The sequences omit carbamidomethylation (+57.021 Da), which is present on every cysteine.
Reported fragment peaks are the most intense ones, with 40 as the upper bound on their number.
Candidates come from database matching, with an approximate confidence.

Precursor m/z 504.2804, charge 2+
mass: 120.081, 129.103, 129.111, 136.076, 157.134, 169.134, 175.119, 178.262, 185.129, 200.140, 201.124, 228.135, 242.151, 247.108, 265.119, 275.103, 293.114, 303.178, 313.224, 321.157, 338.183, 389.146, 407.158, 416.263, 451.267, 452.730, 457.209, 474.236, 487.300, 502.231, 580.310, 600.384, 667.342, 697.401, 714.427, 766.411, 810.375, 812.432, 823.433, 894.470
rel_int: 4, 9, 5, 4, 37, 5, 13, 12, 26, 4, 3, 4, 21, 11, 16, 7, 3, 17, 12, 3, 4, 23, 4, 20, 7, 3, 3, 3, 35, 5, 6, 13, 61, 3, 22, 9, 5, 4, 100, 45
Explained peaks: y1 +R (175.119); y2 +Y (338.183); y3 +I (451.267); y4 +E (580.310); y5 +S (667.342); y6 +V (766.411); y7 +G (823.433); y8 +A (894.470); b2 +LA (185.129); b3 +G (242.151); y2-NH3 (321.157); a2 (157.134); internal AGV (228.135); Y immonium (136.076)
Rank 1: LAGVSEIYR
Certainty: 99%
Chemical formula: C45H74N12O14
Precursor mass error: +1.5 ppm
Share of listed intensity explained: 58%
Species: Rhizobium etli
Order not shown by the fragments: none
Looks chimeric with: EYNLALGAR, 2+, precursor 503.77. Ions: b2 (293.114); y3 (303.178); b3 (407.158); y4 (416.263); y5 (487.300); y6 (600.384); y7 (714.427)

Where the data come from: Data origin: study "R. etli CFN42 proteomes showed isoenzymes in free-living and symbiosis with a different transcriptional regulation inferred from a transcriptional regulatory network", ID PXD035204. Source species: Rhizobium etli CFN 42. Sample conditions: strain: CFN42; material: free-living cells; setting: free-living culture; time: 6 h growth; medium: minimal medium with ammonium chloride and succinate. The protease here was trypsin. How were the spectra acquired? On LTQ, using HCD.